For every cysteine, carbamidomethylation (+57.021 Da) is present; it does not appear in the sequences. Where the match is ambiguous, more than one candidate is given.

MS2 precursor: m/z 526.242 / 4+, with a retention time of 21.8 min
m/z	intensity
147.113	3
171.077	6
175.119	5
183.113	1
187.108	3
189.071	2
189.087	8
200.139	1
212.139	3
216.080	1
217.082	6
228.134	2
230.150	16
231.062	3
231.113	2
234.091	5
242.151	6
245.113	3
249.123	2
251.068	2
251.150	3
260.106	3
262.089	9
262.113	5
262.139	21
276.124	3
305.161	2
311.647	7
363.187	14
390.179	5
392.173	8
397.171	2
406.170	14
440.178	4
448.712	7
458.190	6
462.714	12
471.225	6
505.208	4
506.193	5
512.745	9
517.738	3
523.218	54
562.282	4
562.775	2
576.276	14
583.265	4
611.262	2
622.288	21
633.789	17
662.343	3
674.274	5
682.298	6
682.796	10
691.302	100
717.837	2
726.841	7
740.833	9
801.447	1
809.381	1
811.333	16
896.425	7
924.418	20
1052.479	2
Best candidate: SEADRDHLQVDDVVCTKD, firm, 99%
PTMs: only the fixed ones
Share of listed intensity explained: 80%
Cleavages seen: 12 of 17
Protein match: Invertase recombinase-like protein (MXAN_6270, Q1CYX4)
Protein positions: 643-660
Protein's organism: Myxococcus xanthus
Observed mass: 2100.939 Da
Identified fragments:
a2+: 189.087
QV-CO internal: 200.139
TK-H2O internal: 212.139
b2+: 217.082
QV internal: 228.134
TK internal: 230.150
DD internal: 231.062
LQ internal: 242.151
y2-NH3+: 245.113
HL internal: 251.150
VC internal: 260.106
y4++: 262.113
y2+: 262.139
y5++: 311.647
y3+: 363.187
CTK internal: 390.179
b7++: 406.170
QVDD internal: 458.190
b8++: 462.714
y4-H2O+: 505.208
y4-NH3+: 506.193
b9-H2O++: 517.738
y4+: 523.218
b10++: 576.276
y5+: 622.288
b11++: 633.789
b6+: 674.274
b12-H2O++: 682.298
b12-NH3++: 682.796
b12++: 691.302
b13++: 740.833
b7+: 811.333
a8+: 896.425
b8+: 924.418
b9+: 1052.479

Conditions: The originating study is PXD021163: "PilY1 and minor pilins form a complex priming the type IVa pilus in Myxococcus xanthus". Taxon: Myxococcus xanthus DK 1622. Sample details: strain: DK1622 derivative. Digestion was done with trypsin. Spectrometer: Q Exactive.